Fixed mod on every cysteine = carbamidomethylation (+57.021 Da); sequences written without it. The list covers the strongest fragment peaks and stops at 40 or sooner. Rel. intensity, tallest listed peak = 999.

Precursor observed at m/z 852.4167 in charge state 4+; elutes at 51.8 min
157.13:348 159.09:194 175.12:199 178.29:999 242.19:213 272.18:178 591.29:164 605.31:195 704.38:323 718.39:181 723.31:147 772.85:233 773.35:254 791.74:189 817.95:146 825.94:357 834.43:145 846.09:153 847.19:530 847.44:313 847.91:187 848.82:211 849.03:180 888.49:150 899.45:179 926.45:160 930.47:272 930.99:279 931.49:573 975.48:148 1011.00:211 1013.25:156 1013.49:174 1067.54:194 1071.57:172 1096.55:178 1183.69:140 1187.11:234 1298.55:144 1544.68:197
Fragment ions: y5 (704.38) | y1 (175.12) | imm(W) (159.09) | precursor-H2O 4+ (847.91) | y4 (591.29) | y7 (888.49) | y13 2+ (817.95) | y10 (1183.69)
Putative IDs:
1. HVANM[+15.9949]ENANSTEFVPDCKYPVVALITEWR (0.50)
2. HVANMENANSTEFVP[+15.9949]DCKYPVVALITEWR (0.05)
Precursor neutral mass: 3405.638 Da

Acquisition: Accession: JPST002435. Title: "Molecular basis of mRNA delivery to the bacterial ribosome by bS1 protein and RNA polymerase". The sample was obtained from Escherichia coli. Experimental condition: fraction: peptide SEC fraction 6. Digestion protease: trypsin. Data were collected with HCD fragmentation on Orbitrap Fusion Lumos.